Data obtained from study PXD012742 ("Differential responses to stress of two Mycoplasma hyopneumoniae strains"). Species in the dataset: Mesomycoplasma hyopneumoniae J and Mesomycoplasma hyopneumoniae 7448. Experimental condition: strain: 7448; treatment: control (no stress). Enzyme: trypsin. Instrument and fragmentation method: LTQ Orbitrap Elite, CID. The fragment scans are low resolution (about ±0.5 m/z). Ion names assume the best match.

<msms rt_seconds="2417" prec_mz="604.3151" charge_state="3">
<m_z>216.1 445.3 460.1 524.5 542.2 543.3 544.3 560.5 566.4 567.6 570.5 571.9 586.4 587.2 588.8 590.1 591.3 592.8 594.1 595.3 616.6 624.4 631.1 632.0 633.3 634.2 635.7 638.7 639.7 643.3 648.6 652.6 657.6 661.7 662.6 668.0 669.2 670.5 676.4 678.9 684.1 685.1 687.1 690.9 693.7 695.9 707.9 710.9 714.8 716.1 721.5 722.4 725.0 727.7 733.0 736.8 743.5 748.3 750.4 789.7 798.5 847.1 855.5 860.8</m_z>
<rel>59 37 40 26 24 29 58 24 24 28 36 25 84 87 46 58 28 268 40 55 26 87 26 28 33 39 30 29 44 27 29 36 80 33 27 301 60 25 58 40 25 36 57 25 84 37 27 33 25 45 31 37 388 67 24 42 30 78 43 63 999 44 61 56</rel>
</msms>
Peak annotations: 216.1 [b2]; 445.3 [y4]; 544.3 [y5]; 624.4 [y11++]; 668.0 [y12++]; 725.0 [y13++]; 798.5 [y14++]
Candidate: TNFNSAEFDKLVANLK (prob. 99%)
Formula: C81H127N21O26
Error: -1.5 ppm
Explained intensity: 43%
Bond coverage: 6 of 15
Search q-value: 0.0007
From protein: Putative Lppt protein (MHJ_0368, Q4A9W5)
Protein's organism: Mesomycoplasma hyopneumoniae
Precursor neutral mass: 1809.923 Da
Stretches of unproven order: T1-N2, A6-L11, A13-K16